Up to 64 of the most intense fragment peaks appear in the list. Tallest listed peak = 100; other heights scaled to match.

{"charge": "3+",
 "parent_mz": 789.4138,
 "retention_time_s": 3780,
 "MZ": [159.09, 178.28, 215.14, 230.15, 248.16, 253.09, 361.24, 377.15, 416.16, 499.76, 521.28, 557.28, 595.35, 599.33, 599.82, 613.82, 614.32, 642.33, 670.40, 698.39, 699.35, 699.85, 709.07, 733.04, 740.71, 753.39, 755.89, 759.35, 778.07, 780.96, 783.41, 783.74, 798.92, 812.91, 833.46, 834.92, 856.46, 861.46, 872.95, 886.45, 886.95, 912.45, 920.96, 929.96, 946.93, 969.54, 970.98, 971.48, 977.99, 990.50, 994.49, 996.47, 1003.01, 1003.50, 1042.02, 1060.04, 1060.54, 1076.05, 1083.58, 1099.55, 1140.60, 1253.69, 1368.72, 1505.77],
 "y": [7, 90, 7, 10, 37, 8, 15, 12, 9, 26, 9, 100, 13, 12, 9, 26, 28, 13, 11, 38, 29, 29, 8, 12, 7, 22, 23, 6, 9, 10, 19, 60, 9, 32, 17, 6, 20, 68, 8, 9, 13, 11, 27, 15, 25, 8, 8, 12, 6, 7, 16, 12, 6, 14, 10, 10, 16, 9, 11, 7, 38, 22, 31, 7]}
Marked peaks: 248.16 y2 +TK, 361.24 y3 +I, 595.35 y5 +SF, 856.46 y7 +NF, 969.54 y8 +L, 1083.58 y9 +N, 1140.60 y10 +G, 1253.69 y11 +L, 1368.72 y12 +D, 1505.77 y13 +H, 753.39 y13^2+, 834.92 y14^2+ +Y, 599.33 b7, 698.39 b8 +V, 861.46 b9 +Y, 499.76 b10^2+ +H, 557.28 b11^2+ +D, 613.82 b12^2+ +L, 642.33 b13^2+ +G, 699.35 b14^2+ +N, 755.89 b15^2+ +L, 812.91 b16^2+ +N, 886.45 b17^2+ +F, 929.96 b18^2+ +S, 1003.50 b19^2+ +F, 1060.04 b20^2+ +I, 230.15 y2-H2O, 920.96 b18-H2O^2+, 994.49 b19-H2O^2+, 670.40 a8, 833.46 a9, 783.41 precursor-H2O^3+, 783.74 precursor-NH3^3+, 215.14 internal IT, 253.09 internal HD, 416.16 internal YHD, 614.32 b12^2+ iso1, 699.85 b14^2+ iso1, 886.95 b17^2+ iso1, 1060.54 b20^2+ iso1
Call: RLSGGGAVYHDLGNLNFSFITK, probability 99%
Formula: C107H164N30O31
Theoretical neutral mass: 2365.2179 Da
Backbone bonds with an ion: 14 of 21
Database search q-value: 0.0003
Protein match: Lipoate-protein ligase LplJ (lplJ, O07608)
Observed mass: 2365.220 Da
Order taken from the database: R1-A7, T21-K22

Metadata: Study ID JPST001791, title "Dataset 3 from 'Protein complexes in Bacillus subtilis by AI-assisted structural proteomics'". Source species: Bacillus subtilis subsp. subtilis str. 168. The enzyme used for digestion was trypsin. Measured on Orbitrap Fusion Lumos.